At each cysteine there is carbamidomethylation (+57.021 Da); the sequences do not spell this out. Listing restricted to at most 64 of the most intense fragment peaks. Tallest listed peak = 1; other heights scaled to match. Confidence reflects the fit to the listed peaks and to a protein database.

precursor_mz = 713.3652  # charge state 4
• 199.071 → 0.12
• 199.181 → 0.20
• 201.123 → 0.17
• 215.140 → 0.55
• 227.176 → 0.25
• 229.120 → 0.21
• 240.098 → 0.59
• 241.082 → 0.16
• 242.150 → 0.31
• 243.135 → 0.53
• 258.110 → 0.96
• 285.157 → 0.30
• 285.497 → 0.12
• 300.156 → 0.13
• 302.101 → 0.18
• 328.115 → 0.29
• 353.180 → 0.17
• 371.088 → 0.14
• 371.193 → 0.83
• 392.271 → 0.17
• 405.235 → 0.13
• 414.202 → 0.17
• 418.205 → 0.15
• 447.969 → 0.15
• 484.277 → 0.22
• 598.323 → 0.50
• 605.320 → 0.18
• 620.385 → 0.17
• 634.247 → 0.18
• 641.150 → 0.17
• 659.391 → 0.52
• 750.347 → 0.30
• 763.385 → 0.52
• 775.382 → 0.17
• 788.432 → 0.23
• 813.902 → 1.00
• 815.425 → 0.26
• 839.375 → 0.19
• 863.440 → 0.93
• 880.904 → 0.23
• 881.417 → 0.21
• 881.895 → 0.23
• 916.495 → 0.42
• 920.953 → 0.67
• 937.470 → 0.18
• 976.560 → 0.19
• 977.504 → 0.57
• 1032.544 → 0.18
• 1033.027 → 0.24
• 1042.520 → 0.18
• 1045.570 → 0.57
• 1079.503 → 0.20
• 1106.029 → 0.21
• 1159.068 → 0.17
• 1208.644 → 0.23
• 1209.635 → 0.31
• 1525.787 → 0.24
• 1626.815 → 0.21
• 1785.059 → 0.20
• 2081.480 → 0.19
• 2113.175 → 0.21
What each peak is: 418.205 -> y3, 659.391 -> y5, 788.432 -> y6, 1045.570 -> y8, 1208.644 -> y9, 1525.787 -> y12, 763.385 -> y12^2+, 1626.815 -> y13, 813.902 -> y13^2+, 863.440 -> y14^2+, 920.953 -> y15^2+, 977.504 -> y16^2+, 1106.029 -> y18^2+, 775.382 -> y19^3+, 285.157 -> b2, 414.202 -> b3, 1033.027 -> y17-17^2+, 371.193 -> int QEI, 484.277 -> int QEII
Candidate peptides:
- [Carbamyl]-IQEIIEQLDVTTSEYEKEKLNER, probability 99%
Formula: C122H200N32O46
Precursor error: +0.8 ppm
Intensity explained: 43%
Backbone bonds with an ion: 14 of 22
Protein match: 60 kDa heat shock protein, mitochondrial (HSPD1, P10809)
Location: 371-393
Species: Homo sapiens
Neutral mass: 2849.432 Da

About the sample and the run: The sample was prepared from Homo sapiens. Recorded for this sample: material: cultured colon cancer cells; method: Q Exactive LC-MS/MS. The digestion used trypsin. These are HCD spectra.